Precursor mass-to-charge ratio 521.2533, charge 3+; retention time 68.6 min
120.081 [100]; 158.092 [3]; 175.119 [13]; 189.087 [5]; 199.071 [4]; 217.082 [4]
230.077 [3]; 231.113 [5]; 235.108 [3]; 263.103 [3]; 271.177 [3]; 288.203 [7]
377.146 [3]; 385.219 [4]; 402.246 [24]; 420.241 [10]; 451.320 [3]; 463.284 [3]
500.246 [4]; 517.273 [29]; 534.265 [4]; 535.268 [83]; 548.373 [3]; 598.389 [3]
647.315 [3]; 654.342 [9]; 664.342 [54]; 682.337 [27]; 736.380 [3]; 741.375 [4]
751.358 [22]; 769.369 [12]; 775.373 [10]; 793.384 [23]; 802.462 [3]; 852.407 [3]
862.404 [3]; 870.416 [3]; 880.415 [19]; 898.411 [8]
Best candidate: (tmtpro)-DDFSEFDNLR
Confidence in the match: secure, 99%
Modifications: a TMTpro tag on the N-terminus
Theoretical neutral mass: 1560.7381 Da
Mass error: -0.0 ppm
Explained intensity: 94%
Taxon: Rattus norvegicus
Neutral mass: 1560.738 Da
Order not fixed by the main ion series: none
Fragment annotation: 120.081 immonium F, 535.268 b2, 664.342 y5, 517.273 y4, 682.337 b3, 402.246 y3, 793.384 y6, 751.358 b4-18, 880.415 y7, 175.119 y1, 769.369 b4, 775.373 y6-18, 420.241 b1, 654.342 a3, 898.411 b5, 288.203 y2, 189.087 internal-SE-28, 217.082 internal-SE, 385.219 y3-17, 500.246 y4-17, 741.375 a4, 199.071 internal-SE-18, 862.404 y7-18, 647.315 y5-17, 870.416 a5, 377.146 internal-FDN, 230.077 internal-DN, 271.177 y2-17, 158.092 y1-17, 235.108 internal-FS, 263.103 internal-DF

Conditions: Taxonomy: Rattus norvegicus. Experimental condition: material: hippocampus; time: aged (70 weeks old at start); tmt mix: ethanol gavage and water gavage rats; fraction: 9. The enzyme used for digestion was trypsin. Acquisition was done on Q Exactive HF.